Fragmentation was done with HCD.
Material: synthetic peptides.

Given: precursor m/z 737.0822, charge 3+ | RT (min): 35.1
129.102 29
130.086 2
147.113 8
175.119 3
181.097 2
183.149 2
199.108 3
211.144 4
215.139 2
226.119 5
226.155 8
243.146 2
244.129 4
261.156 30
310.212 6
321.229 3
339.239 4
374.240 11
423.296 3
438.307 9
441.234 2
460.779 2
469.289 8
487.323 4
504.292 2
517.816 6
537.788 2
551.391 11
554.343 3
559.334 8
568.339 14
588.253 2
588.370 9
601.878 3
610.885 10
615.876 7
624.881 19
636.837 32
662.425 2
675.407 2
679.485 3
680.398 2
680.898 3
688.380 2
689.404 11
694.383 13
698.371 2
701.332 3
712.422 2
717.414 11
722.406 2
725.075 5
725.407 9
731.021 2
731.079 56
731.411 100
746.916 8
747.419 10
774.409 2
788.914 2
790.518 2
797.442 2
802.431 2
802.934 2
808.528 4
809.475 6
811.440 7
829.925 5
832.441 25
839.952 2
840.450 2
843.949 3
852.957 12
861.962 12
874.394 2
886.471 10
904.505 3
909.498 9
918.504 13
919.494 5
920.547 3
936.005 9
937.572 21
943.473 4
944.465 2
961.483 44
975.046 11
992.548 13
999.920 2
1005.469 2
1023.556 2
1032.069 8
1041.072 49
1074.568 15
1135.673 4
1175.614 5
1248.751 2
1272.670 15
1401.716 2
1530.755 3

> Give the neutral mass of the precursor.
2208.225 Da, found by subtracting 1.00728 from the m/z and multiplying the difference by 3.

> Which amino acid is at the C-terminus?
K, that is, lysine.

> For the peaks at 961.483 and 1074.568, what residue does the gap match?
Observed 113.085, residue mass 113.084, matched to leucine or isoleucine (L/I).

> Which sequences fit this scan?
KPLVLKEEPTIEDETLINK
Conf.: 99%

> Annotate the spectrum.
129.102: y1-H2O
130.086: y1-NH3
147.113: y1
181.097: internal PT-H2O
199.108: internal PT
211.144: b4-NH3++
215.139: internal TI
226.155: b2
243.146: y2-H2O
244.129: y2-NH3
261.156: y2
310.212: internal PLV
321.229: b3-H2O
339.239: b3
374.240: y3
423.296: internal PLVL
438.307: b4
441.234: internal EPTI
460.779: b8-NH3++
469.289: b8++
487.323: y4
517.816: b9++
537.788: y9++
551.391: b5
559.334: b10-H2O++
568.339: b10++
588.370: y5
615.876: b11-H2O++
624.881: b11++
636.837: y11++
679.485: b6
680.398: b12-H2O++
689.404: b12++
694.383: y18+++
717.414: y6
731.079: parent-H2O+++
731.411: parent-NH3+++
746.916: b13++
747.419: b13++ 13C
790.518: b7-H2O
802.431: b14-H2O++
802.934: b14-H2O++ 13C
808.528: b7
811.440: b14++
829.925: y14++
832.441: y7
852.957: b15-H2O++
861.962: b15++
886.471: y15++
909.498: b16-H2O++
918.504: b16++
920.547: b8-NH3
936.005: y16++
937.572: b8
943.473: y8-H2O
944.465: y8-NH3
961.483: y8
975.046: b17++
992.548: y17++
1023.556: b18-NH3++
1032.069: b18++
1041.072: y18++
1074.568: y9
1135.673: b10
1175.614: y10
1248.751: b11
1272.670: y11
1401.716: y12
1530.755: y13